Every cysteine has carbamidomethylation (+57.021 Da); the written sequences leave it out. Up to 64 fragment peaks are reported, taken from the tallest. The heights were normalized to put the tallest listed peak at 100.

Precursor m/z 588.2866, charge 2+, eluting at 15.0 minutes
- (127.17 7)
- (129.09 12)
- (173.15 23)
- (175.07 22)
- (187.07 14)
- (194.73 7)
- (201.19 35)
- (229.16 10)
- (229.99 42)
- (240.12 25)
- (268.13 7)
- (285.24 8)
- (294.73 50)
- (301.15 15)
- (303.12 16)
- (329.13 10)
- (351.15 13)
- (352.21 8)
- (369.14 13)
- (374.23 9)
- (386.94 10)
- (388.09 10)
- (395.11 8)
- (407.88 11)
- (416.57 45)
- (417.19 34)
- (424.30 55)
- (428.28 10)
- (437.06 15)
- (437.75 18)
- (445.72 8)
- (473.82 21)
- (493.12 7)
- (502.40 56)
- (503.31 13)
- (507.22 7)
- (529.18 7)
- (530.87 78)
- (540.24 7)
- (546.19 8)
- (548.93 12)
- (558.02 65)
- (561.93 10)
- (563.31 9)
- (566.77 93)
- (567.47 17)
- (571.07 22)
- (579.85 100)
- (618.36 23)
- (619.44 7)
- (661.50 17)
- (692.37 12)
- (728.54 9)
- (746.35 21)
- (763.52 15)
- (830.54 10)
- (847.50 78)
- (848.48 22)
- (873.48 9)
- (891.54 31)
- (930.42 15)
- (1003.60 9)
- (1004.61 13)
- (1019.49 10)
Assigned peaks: 173.15 is b1 | 175.07 is y1 | 229.99 is b2 | 285.24 is y2-18 | 301.15 is a3 | 303.12 is y2 | 329.13 is b3 | 374.23 is y3 | 424.30 is y7^2 | 473.82 is y8^2 | 502.40 is y9^2 | 540.24 is b5-18 | 558.02 is b5 | 618.36 is y5 | 619.44 is y5 isotope | 746.35 is y6 | 847.50 is y7 | 848.48 is y7 isotope | 873.48 is b8 | 1003.60 is y9
Leading candidate: [Carbamyl]-EGVTQDEAKR
Certainty: 90%
Modified residues: carbamylation on the N-terminus
Formula: C46H78N16O20
Calculated monoisotopic mass: 1174.5578 Da
Mass error: +0.7 ppm
Share of listed intensity explained: 37%
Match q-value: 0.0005

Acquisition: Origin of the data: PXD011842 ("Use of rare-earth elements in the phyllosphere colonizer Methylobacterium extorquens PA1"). Biological source: Methylorubrum extorquens PA1. The sample: strain: PA1; material: bacterial cells. Digestion was done with trypsin. Tandem mass spectra were obtained on Orbitrap Fusion by means of HCD fragmentation. Fragment m/z values are accurate only to about 0.5.